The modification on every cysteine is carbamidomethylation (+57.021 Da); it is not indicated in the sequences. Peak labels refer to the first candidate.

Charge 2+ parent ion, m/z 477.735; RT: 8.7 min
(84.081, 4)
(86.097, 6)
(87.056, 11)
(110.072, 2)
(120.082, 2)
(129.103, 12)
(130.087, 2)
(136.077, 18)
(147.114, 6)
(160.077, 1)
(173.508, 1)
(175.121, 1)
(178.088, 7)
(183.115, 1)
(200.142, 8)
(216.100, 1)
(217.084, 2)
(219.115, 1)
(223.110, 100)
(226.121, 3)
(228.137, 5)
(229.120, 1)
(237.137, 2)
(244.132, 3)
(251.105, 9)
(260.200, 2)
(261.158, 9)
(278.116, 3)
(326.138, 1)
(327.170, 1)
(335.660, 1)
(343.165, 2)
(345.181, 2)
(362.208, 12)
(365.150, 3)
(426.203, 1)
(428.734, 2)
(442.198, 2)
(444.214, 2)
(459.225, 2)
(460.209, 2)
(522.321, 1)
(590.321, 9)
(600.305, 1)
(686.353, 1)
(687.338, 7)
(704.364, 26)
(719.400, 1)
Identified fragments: 147.114 y1 +K, 261.158 y2 +N, 362.208 y3 +T, 590.321 y5 +ID, 704.364 y6 +N, 251.105 b2 +SY, 365.150 b3 +N, 129.103 y1-18, 130.087 y1-17, 244.132 y2-17, 345.181 y3-17, 459.225 y4-18, 460.209 y4-17, 686.353 y6-18, 687.338 y6-17, 223.110 a2, 200.142 NI-28 internal, 216.100 TN internal, 217.084 DT internal, 228.137 NI internal, 229.120 ID internal, 278.116 YN internal, 343.165 NID internal, 444.214 NIDT internal, 84.081 imm K-17, 86.097 imm L/I, 87.056 imm N, 136.077 imm Y
Assignment: SYNIDTNK
Estimated confidence: very strong, 99%
Modifications: none
Calculated mass: 953.4454 Da
Matched intensity: 88%
Backbone bonds with an ion: 5 of 7
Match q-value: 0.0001
Protein's organism: Saccharomyces cerevisiae
Measured neutral mass: 953.455 Da
Residues the ladder does not order: S1-Y2, I4-D5

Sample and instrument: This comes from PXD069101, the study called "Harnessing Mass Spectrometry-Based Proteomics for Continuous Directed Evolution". This one is from Saccharomyces cerevisiae. The sample: method: nano C18 LC, Orbitrap Fusion DDA, label-free. The peptides come from proteins digested with trypsin. Fragmentation used: HCD.